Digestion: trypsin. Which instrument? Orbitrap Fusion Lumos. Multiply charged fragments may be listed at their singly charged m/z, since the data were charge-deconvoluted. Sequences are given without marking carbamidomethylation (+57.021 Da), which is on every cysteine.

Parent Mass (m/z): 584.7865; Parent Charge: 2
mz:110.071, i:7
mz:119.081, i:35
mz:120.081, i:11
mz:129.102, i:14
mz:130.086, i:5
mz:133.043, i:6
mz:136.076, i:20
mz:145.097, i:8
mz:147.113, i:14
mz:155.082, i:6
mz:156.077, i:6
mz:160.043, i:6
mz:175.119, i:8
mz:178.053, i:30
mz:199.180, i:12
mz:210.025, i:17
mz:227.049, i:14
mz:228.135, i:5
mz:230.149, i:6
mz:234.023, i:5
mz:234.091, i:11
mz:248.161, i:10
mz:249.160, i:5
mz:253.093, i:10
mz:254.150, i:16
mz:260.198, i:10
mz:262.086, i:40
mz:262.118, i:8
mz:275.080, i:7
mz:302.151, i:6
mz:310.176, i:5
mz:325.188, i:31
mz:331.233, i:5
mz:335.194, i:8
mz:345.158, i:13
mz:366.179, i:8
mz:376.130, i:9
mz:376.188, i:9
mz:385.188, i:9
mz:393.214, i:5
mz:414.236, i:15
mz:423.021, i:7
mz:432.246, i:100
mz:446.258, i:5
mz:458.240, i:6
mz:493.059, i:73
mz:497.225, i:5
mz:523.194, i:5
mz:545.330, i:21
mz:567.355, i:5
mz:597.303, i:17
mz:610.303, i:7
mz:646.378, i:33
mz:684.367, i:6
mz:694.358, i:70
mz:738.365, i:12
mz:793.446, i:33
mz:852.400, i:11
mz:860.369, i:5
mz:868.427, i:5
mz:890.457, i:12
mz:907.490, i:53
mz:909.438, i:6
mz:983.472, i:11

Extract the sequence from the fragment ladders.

Precursor: m/z 584.7865; charge: 2+; neutral mass: 1167.558 Da.

y series, reading in from the C-terminus, initial value water plus a proton (19.018):
y1 147.113: +128.095 = K
y2 248.161: +101.048 = T
y3 335.194: +87.033 = S
y4 432.246: +97.052 = P
y5 545.330: +113.084 = L/I
y6 646.378: +101.048 = T
y7 793.446: +147.068 = F
y8 907.490: +114.044 = N
Remainder from the last y ion to MH+: 261.08 = a gap consistent with C(+57.02) + T, or M(+15.99) + N

Start at 1.007 (a proton) and follow the b series from the N-terminus:
b2 262.086: +261.079 = a gap consistent with C(+57.02) + T, or M(+15.99) + N
b3 376.130: +114.044 = N
b4 523.194: +147.064 = F

Partial sequence: <261.079>NFTLPSTK. L is written for L/I.

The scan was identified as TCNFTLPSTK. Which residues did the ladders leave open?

TC[Carbamidomethyl] accounts for the 261.079 gap (calc. 261.078).
The whole peptide comes to 1167.559 Da, against 1167.558 measured.

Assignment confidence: 0.99
Ions assigned:
m/z 120.081: imm F
m/z 129.102: y1-H2O
m/z 130.086: y1-NH3
m/z 133.043: imm C(cam)
m/z 147.113: y1
m/z 230.149: y2-H2O
m/z 234.091: a2
m/z 248.161: y2
m/z 262.086: b2
m/z 335.194: y3
m/z 376.130: b3
m/z 414.236: y4-H2O
m/z 432.246: y4
m/z 523.194: b4
m/z 545.330: y5
m/z 646.378: y6
m/z 793.446: y7
m/z 890.457: y8-NH3
m/z 907.490: y8